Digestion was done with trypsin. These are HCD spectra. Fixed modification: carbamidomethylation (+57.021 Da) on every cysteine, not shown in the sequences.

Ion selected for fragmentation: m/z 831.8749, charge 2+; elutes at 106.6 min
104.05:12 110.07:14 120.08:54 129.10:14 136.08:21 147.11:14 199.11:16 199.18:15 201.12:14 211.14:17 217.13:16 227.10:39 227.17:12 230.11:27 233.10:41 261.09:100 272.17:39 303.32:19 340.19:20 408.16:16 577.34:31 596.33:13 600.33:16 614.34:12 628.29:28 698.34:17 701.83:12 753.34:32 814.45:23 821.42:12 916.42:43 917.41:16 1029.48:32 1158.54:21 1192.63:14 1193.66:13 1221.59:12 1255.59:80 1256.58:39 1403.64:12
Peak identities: y1 147.11, y7 753.34, y8 916.42, y9 1029.48, y10 1158.54, y11 1255.59, y11²⁺ 628.29, y12²⁺ 701.83, b2 261.09, b3 408.16, y1-H2O 129.10, a2 233.10, internal-PE-CO 199.11, internal-PE 227.10, internal-PEL 340.19, M immonium 104.05, F immonium 120.08, Y immonium 136.08
Best hit: MEFPELYTEMSGTK, probability 0.99
Modified residues: none; Formula: C73H111N15O25S2; Theoretical neutral mass: 1661.7317 Da; Share of listed intensity explained: 60%; Bonds covered: 7 of 13; Measured neutral mass: 1661.735 Da; Order taken from the database: M1-E2, T8-T13